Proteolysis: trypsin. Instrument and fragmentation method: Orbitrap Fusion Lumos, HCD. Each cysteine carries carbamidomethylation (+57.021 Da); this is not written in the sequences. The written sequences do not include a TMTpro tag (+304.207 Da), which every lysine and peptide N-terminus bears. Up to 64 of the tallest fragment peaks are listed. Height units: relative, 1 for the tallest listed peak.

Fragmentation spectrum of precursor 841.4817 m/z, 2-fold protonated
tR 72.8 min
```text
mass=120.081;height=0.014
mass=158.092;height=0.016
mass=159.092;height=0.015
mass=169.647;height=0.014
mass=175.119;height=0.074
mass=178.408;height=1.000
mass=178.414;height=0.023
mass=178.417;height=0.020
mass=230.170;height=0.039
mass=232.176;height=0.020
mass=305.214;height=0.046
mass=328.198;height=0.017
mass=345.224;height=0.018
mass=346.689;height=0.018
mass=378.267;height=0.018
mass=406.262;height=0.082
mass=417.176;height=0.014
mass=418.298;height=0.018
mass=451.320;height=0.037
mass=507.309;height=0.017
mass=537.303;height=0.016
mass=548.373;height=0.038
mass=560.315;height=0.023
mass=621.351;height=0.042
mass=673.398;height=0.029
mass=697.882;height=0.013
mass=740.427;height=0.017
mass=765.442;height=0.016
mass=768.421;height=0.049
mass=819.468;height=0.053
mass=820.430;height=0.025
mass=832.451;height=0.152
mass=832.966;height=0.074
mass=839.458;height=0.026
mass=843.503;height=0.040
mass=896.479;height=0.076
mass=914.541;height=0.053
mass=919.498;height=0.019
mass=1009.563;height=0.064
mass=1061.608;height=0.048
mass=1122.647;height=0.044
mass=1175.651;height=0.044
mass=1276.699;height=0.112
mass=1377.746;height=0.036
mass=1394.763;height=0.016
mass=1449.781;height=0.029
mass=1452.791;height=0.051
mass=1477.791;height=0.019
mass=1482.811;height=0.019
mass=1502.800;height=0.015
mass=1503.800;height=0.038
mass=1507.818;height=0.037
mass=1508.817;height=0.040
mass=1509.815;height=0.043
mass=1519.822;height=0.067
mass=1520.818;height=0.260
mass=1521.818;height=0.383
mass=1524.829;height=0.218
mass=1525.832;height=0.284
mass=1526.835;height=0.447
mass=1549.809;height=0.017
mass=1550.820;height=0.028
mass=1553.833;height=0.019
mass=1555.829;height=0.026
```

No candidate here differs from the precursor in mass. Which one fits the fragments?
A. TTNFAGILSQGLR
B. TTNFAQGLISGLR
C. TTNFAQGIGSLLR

The answer is A, TTNFAGILSQGLR. Matches (b and y ions) = 18 for A, 14 for B and 13 for C.

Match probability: 0.99
Explained peaks: 175.119 y1, 345.224 y3, 560.315 y5, 673.398 y6, 843.503 y8, 914.541 y9, 1061.608 y10, 1175.651 y11, 1276.699 y12, 406.262 b1, 507.309 b2, 621.351 b3, 768.421 b4, 839.458 b5, 896.479 b6, 1009.563 b7, 1122.647 b8, 1394.763 b11, 158.092 y1-17, 328.198 y3-17, 378.267 a1, 740.427 a4, 832.966 p-17^2, 120.081 imm F, 305.214 tag ion